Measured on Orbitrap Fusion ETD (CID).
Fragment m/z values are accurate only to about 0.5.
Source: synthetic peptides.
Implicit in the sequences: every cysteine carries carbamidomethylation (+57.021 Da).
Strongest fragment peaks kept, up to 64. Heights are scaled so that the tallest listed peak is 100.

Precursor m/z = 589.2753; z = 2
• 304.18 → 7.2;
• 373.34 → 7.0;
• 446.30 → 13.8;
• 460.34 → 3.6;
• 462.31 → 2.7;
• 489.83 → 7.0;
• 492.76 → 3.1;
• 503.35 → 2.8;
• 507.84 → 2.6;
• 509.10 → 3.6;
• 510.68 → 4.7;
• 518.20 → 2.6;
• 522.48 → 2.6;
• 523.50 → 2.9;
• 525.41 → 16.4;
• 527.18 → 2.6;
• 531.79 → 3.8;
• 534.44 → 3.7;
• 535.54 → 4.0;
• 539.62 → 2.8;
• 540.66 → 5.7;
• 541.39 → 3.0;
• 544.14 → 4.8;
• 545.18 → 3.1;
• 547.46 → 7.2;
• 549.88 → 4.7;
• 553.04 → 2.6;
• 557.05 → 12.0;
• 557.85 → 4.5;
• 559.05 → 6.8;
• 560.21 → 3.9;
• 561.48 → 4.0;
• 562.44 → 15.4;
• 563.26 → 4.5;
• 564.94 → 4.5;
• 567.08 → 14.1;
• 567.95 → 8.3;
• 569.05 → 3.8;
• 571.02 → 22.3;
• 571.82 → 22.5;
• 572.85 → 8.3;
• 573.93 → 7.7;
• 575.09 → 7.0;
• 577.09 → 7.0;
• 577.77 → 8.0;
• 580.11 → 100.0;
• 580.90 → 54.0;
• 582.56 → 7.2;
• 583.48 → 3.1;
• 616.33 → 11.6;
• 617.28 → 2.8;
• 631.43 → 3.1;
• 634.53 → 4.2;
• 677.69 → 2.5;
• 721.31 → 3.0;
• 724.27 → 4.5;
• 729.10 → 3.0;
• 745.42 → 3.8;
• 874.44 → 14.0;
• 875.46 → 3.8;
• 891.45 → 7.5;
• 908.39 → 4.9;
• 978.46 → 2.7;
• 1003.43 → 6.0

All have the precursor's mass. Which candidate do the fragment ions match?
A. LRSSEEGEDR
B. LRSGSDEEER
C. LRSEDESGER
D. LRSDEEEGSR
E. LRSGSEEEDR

Option: B; peptide: LRSGSDEEER. Matched ions (b and y): 3 for A, 9 for B, 5 for C, 3 for D and 3 for E.

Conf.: 98%
Ion assignments:
y(2)	304.18
y(4)	562.44
y(8)	908.39
b(6)	616.33
b(7)	745.42
b(8)	874.44
b(9)	1003.43
precursor-H2O++	580.11
y(4) isotope	563.26
b(6) isotope	617.28
b(8) isotope	875.46